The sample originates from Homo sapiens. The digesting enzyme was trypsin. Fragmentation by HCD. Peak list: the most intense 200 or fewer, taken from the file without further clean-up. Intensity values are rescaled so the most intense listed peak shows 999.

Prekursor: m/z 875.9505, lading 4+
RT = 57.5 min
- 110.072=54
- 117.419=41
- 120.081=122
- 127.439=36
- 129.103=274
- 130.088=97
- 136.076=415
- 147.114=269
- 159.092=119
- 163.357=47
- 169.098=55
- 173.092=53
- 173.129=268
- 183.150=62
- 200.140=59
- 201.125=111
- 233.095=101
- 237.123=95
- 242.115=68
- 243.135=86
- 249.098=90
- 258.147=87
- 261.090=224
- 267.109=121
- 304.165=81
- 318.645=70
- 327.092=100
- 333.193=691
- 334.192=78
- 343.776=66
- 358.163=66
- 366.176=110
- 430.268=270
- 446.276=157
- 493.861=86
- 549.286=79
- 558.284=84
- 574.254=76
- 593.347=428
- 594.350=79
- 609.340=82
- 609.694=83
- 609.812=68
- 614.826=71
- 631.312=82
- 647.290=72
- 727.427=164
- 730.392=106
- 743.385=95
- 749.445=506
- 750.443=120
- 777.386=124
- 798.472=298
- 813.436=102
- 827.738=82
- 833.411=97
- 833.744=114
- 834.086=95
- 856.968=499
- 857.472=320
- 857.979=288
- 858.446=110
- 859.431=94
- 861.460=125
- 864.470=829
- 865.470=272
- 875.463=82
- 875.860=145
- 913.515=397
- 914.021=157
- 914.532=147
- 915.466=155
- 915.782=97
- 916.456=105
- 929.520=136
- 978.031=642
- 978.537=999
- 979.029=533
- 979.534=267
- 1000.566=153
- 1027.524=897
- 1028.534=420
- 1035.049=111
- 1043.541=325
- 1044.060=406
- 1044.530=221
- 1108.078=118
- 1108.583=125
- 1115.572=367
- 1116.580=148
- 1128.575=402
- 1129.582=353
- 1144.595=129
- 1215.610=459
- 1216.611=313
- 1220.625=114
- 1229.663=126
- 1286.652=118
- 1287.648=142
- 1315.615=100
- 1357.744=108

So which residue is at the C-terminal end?
Lysine (K).

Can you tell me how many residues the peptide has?
Residues: 31.

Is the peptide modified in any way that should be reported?
No, there is none to report.

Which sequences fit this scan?
SIGLKDLAMADLEQKVLEMEASTYDGVFIWK
Probability: 99%
Lower-ranked matches: none close

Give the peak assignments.
ion	m/z
immonium F	120.081
y1-18	129.103
y1-17	130.088
immonium Y	136.076
y1	147.114
immonium W	159.092
a2	173.129
b2	201.125
int EM-28	233.095
int LE	243.135
b3	258.147
int EM	261.090
int GVF	304.165
y2	333.193
int DLE	358.163
y3	446.276
b11-18^2	549.286
b11^2	558.284
y4	593.347
y4 M+1	594.350
b17^3	609.340
b12^2	614.826
b7	727.427
b14^2	743.385
y6	749.445
y6 M+1	750.443
b8	798.472
b16^2	856.968
b16^2 M+1	857.472
b16^2 M+2	857.979
y7	864.470
y7 M+1	865.470
b17^2	913.515
b17^2 M+1	914.021
b9	929.520
b18^2	978.031
b18^2 M+1	978.537
b10	1000.566
y8	1027.524
y8 M+1	1028.534
b19-17^2	1035.049
b19^2	1043.541
b20^2	1108.078
b20^2 M+1	1108.583
b11	1115.572
b11 M+1	1116.580
y9	1128.575
y9 M+1	1129.582
y10	1215.610
y10 M+1	1216.611
y11	1286.652
y11 M+1	1287.648

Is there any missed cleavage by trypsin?
2 left uncut: after K5 and K15.

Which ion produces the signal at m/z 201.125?
Ion b2 is the peak at m/z 201.125: the first 2 residues (SI), charge 1+.

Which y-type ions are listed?
y1, y2, y3, y4, y6, y7, y8, y9, y10 and y11.

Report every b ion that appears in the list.
b2, b3, b7, b8, b9, b10, b11, b12, b14, b16, b17, b18, b19 and b20.